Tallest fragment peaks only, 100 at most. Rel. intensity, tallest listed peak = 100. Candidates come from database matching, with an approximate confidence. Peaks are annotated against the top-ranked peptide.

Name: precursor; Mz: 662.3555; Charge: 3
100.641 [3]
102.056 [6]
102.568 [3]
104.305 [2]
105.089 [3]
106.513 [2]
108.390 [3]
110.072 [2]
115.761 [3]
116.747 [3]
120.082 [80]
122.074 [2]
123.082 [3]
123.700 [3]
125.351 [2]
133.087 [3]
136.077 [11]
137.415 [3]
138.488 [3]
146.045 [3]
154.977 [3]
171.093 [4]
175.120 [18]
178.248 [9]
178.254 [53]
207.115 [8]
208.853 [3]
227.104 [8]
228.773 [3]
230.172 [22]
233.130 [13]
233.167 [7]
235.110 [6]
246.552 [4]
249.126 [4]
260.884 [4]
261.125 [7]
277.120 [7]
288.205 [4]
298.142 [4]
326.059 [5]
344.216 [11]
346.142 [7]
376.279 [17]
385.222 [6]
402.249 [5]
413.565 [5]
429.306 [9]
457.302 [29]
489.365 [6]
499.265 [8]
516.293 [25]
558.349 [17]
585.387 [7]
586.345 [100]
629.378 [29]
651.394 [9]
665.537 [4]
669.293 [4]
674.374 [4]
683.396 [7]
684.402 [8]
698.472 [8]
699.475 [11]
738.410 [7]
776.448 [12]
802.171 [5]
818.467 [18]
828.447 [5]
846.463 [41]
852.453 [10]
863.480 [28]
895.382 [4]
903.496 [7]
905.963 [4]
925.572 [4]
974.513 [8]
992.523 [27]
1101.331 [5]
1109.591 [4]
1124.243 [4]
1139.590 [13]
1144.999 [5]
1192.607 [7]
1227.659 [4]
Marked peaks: {"immonium E": 102.056, "immonium F": 120.082, "immonium Y": 136.077, "y(1)": 175.120, "internal SF-CO": 207.115, "internal EP": 227.104, "whole tag": 230.172, "internal PY-CO": 233.130, "internal SF": 235.110, "internal FE-CO": 249.126, "internal PY": 261.125, "internal FE": 277.120, "y(2)": 288.205, "b(1)": 344.216, "y(3)-NH3": 385.222, "y(3)": 402.249, "a(2)": 429.306, "b(2)": 457.302, "y(4)-NH3": 499.265, "y(4)": 516.293, "a(3)": 558.349, "b(3)": 586.345, "y(5)": 629.378, "b(4)": 683.396, "y(6)": 776.448, "a(5)": 818.467, "b(5)-H2O": 828.447, "b(5)": 846.463, "y(7)": 863.480, "y(8)-H2O": 974.513, "y(8)": 992.523, "y(9)": 1139.590}
Sequence: (tmt)-NLEPYFESFINNLR (99%)
Mods: a TMT 6/10/11-plex tag on the N-terminus
Mass error: +9.5 ppm
Matched intensity: 66%
Backbone bonds with an ion: 13 of 13
From protein: Keratin, type II cytoskeletal 1 (KRT1, P04264)
Location: 226-239
Peptide ends: one end was not made by the enzyme
Stretches of unproven order: none

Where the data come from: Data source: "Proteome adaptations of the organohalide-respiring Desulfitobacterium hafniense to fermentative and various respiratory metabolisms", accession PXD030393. Sample: Desulfitobacterium hafniense DCB-2. Conditions of this sample: strain: DCB-2; material: cells; extract: OFF-Gel peptide fraction; fraction: 02. Protein digestion was performed with trypsin. Fragmentation: HCD; instrument: Orbitrap Fusion Lumos.